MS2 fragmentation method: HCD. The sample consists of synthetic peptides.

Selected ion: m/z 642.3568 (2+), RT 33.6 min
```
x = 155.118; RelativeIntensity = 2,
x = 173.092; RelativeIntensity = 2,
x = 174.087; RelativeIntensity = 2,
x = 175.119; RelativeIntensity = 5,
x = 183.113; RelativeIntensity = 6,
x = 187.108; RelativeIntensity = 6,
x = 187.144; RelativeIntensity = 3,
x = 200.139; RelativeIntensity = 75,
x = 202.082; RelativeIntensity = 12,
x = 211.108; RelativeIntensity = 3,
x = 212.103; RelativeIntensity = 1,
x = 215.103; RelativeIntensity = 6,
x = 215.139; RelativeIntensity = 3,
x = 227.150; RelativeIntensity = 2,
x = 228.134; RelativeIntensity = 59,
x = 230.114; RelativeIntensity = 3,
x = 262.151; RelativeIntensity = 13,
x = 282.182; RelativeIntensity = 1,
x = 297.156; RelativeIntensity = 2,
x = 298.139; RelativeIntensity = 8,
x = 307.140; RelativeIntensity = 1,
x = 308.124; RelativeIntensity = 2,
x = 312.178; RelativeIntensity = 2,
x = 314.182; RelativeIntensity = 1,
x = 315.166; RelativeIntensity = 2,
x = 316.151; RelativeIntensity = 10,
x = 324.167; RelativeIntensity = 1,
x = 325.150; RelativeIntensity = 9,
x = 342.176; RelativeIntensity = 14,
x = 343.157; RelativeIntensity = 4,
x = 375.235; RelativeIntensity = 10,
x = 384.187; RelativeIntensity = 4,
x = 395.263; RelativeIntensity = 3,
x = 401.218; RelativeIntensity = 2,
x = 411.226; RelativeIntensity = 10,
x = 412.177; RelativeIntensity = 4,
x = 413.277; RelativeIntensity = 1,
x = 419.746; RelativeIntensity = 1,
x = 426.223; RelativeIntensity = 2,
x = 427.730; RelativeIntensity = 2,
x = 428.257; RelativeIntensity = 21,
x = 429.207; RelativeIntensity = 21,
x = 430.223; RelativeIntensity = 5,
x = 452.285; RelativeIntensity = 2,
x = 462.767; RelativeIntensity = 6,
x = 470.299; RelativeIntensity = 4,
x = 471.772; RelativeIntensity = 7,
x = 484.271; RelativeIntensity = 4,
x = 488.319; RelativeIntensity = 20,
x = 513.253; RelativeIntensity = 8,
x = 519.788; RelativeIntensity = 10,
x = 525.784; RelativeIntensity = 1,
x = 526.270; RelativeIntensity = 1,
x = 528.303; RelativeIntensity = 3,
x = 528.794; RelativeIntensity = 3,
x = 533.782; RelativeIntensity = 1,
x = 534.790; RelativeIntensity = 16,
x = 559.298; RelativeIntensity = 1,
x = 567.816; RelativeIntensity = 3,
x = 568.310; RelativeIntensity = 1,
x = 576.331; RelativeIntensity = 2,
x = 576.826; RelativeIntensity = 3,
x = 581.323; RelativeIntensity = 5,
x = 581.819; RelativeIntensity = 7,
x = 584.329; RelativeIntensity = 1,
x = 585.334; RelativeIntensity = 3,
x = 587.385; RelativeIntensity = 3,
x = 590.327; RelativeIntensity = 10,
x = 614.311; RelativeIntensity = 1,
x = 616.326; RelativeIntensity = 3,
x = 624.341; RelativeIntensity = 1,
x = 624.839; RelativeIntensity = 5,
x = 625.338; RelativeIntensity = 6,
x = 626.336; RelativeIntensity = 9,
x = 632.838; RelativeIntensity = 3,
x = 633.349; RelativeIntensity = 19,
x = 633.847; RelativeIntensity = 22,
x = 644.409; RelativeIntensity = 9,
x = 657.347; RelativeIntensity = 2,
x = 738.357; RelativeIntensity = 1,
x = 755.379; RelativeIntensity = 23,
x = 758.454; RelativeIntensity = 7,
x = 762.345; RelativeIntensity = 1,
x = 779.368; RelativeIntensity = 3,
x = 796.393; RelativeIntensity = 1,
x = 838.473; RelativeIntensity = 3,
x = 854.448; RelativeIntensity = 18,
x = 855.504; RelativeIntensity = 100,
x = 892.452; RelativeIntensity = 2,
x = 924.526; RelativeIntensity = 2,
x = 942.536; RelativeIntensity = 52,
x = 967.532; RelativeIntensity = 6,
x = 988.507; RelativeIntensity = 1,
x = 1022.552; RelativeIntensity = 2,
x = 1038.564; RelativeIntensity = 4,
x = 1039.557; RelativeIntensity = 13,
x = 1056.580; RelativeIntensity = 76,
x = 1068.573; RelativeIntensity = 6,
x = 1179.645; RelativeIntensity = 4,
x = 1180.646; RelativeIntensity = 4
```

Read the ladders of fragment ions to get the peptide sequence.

With m/z 642.3568 and charge 2+, the precursor has a neutral mass of 1282.699 Da.

y series, reading in from the C-terminus, initial value water plus a proton (19.018):
y1 175.119: +156.101 = R
y2 262.151: +87.032 = S
y3 375.235: +113.084 = L/I
y4 488.319: +113.084 = L/I
y5 587.385: +99.066 = V
y6 644.409: +57.024 = G
y7 758.454: +114.045 = N
y8 855.504: +97.050 = P
y9 942.536: +87.032 = S
y10 1056.580: +114.044 = N
From the last y ion to the whole peptide (MH+): 227.13 = a gap that fits A + R, or L/I + N, or Q + V (order open)

For the b series, read from the N-terminus and start from a proton (1.007):
b2 228.134: +227.127 = a gap that fits A + R, or L/I + N, or Q + V (order open)
b3 342.176: +114.042 = N
b4 429.207: +87.031 = S
b? 796.393: +367.186 = an unassigned stretch

Together the steps give <227.127>NSPNGVLLSR, with each open stretch written as its mass. L is written for L/I.

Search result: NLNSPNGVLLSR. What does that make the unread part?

- NL: calculated 227.127, observed 227.127
Calculated mass 1282.699 Da; observed 1282.699 Da.

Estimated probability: 99%
Peak labels: 855.504 (y8+) | 1056.580 (y10+) | 200.139 (a2+) | 228.134 (b2+) | 942.536 (y9+) | 633.847 (precursor-NH3++) | 428.257 (y8++) | 429.207 (b4+) | 488.319 (y4+) | 633.349 (precursor-H2O++) | 342.176 (b3+) | 262.151 (y2+) | 1039.557 (y10-NH3+) | 202.082 (NS internal) | 375.235 (y3+) | 519.788 (y10-H2O++) | 644.409 (y6+) | 325.150 (b3-NH3+) | 758.454 (y7+) | 471.772 (y9++) | 462.767 (y9-H2O++) | 175.119 (y1+) | 1038.564 (y10-H2O+) | 211.108 (b2-NH3+) | 528.794 (y10++) | 576.826 (y11-NH3++) | 587.385 (y5+) | 585.334 (y11++) | 838.473 (y8-NH3+) | 779.368 (b8-NH3+) | 924.526 (y9-H2O+) | 315.166 (LNS internal) | 576.331 (y11-H2O++) | 174.087 (NS-CO internal) | 892.452 (b9-NH3+) | 297.156 (LNS-H2O internal) | 324.167 (b3-H2O+) | 413.277 (VLLS internal) | 212.103 (PN internal) | 796.393 (b8+) | 419.746 (y8-NH3++) | 314.182 (a3+)